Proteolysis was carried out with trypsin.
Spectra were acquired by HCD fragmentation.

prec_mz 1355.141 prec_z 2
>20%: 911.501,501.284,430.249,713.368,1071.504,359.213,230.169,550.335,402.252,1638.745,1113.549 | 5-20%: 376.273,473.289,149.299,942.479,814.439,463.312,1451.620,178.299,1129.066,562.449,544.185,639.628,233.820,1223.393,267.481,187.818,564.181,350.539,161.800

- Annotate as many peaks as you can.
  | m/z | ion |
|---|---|
| 376.273 | y1 |
| 463.312 | y2 |
| 550.335 | y3 |
| 814.439 | y5 |
| 911.501 | y6 |
| 1113.549 | y8 |
| 1638.745 | y13 |
| 359.213 | b1 |
| 430.249 | b2 |
| 501.284 | b3 |
| 713.368 | b5 |
| 942.479 | b8 |
| 1071.504 | b9 |
| 402.252 | a2 |
| 473.289 | a3 |
| 544.185 | int. PEDSD |
| 230.169 | whole tag |

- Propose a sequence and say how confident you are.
  [TMT6plex]-EAAPDTGAEPSPEDSDPTYSSK[TMT6plex] [99%]